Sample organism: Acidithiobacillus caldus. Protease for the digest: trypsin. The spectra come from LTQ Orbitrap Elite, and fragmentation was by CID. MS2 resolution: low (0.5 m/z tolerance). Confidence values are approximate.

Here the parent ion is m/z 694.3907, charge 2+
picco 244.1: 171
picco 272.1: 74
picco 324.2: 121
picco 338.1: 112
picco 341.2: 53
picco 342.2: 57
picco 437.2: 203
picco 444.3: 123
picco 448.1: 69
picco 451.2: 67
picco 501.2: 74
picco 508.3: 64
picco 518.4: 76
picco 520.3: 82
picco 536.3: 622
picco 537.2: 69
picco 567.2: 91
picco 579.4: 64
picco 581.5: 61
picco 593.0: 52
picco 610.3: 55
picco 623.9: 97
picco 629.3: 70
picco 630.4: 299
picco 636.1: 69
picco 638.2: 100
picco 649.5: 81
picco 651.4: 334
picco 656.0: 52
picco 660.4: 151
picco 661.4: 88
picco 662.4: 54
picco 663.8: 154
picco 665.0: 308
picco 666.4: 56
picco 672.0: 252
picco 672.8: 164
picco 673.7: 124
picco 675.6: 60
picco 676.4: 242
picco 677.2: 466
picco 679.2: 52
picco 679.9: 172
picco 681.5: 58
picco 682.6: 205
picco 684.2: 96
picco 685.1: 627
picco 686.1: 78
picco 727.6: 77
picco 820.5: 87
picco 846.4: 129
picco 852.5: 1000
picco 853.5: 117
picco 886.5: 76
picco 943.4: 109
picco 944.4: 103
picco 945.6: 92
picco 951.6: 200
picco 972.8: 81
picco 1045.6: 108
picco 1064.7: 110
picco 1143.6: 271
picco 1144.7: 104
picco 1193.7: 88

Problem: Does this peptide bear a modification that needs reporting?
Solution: The answer is no.

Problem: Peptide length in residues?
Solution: Length: 13 residues.

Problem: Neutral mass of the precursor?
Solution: The expression (m/z − 1.00728) × 2 evaluates to 1386.767 Da.

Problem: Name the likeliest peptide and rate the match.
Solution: GHEIVPSSPLVPR
Probability: 0.99
Other candidates: none in contention

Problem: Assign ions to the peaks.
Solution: 272.1 (y2) | 324.2 (b3) | 437.2 (b4) | 508.3 (a5) | 518.4 (b5-H2O) | 536.3 (b5) | 537.2 (b5 iso1) | 581.5 (y5) | 651.4 (y6-NH3) | 685.1 (prec-H2O²⁺) | 852.5 (y8) | 853.5 (y8 iso1) | 886.5 (b9-H2O) | 951.6 (y9) | 1064.7 (y10) | 1193.7 (y11)

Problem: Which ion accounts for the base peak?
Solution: The peak at m/z 852.5 is the ion y8, which here means the last 8 residues (PSSPLVPR), charge 1+.

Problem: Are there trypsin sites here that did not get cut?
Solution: Missed sites: 0.

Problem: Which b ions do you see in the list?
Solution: b3, b4 and b5.

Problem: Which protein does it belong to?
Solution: Alanine--tRNA ligase (alaS, A0A1E7YJ44), residues 18 to 30.